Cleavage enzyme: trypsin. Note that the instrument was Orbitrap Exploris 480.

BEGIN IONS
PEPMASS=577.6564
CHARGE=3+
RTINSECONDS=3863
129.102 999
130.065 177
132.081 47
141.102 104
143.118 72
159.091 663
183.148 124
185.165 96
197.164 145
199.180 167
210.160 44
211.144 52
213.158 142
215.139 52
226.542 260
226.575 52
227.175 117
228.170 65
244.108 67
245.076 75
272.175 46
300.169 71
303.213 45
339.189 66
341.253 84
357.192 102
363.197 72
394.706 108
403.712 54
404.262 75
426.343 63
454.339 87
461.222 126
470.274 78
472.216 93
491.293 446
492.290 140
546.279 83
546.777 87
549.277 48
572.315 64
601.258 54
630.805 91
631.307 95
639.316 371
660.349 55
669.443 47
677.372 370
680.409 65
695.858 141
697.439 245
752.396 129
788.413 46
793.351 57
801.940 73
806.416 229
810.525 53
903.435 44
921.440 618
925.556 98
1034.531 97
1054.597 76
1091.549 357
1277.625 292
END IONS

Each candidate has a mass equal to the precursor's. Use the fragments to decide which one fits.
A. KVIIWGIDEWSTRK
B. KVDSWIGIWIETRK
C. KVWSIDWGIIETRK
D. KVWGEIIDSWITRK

KVIIWGIDEWSTRK (A). Matching b and y ions: 24 for A, 5 for B, 5 for C and 5 for D.

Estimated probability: 99%
Fragment ions:
303.213 y2+
404.262 y3+
491.293 y4+
677.372 y5+
339.189 y5++
806.416 y6+
403.712 y6++
921.440 y7+
461.222 y7++
1034.531 y8+
1091.549 y9+
546.279 y9++
1277.625 y10+
639.316 y10++
695.858 y11++
752.396 y12++
801.940 y13++
228.170 b2+
341.253 b3+
454.339 b4+
697.439 b6+
810.525 b7+
925.556 b8+
1054.597 b9+
129.102 y1-H2O+
660.349 y5-NH3+
788.413 y6-H2O+
394.706 y6-H2O++
903.435 y7-H2O+
630.805 y10-NH3++
210.160 b2-H2O+
211.144 b2-NH3+
680.409 b6-NH3+
426.343 a4+
669.443 a6+
185.165 internal VI-CO
199.180 internal II-CO
213.158 internal VI
227.175 internal II
244.108 internal WG
245.076 internal DE
272.175 internal IW-CO
300.169 internal IW
357.192 internal IWG
470.274 internal IIWG
472.216 internal WGID
159.091 Imm-W
546.777 y9++ iso1
631.307 y10-NH3++ iso1